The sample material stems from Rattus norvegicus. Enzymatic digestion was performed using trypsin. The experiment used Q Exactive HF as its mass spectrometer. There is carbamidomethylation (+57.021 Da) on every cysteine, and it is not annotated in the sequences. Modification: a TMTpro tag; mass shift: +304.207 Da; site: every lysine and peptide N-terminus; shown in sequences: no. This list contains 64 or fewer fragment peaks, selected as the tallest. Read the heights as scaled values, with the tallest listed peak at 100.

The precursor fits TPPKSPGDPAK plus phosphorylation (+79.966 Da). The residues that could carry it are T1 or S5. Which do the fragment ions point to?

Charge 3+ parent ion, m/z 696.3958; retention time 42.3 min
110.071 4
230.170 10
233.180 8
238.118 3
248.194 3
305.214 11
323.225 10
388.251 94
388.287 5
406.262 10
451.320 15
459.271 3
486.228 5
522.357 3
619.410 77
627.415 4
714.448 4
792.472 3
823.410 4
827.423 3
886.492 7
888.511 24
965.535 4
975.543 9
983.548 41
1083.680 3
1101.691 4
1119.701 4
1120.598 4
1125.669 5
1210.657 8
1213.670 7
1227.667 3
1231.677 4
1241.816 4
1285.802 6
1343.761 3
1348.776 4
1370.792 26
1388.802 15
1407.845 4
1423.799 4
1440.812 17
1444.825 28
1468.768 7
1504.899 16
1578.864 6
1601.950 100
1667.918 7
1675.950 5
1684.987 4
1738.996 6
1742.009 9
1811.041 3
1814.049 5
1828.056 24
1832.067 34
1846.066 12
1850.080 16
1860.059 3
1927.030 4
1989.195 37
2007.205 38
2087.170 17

There is a fit between y7+ at 975.543, y9+ at 1504.899 and y10+ at 1601.950 and T1, and none between y7+ at 975.543, y9+ at 1504.899 and y10+ at 1601.950 and S5. Localized to T1: T[Phospho]PPKSPGDPAK.

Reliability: highly likely
Matched peaks: 305.214 intact tag, 451.320 y1+, 486.228 b1+, 522.357 y2+, 619.410 y3+, 627.415 int. PPK, 714.448 int. PPKS, 792.472 y10-H2O++, 886.492 int. PKSPGD, 888.511 y6+, 975.543 y7+, 1101.691 b5-H3PO4+, 1370.792 b8-H3PO4+, 1407.845 y8+, 1468.768 b8+, 1504.899 y9+, 1601.950 y10+, 2087.170 prec+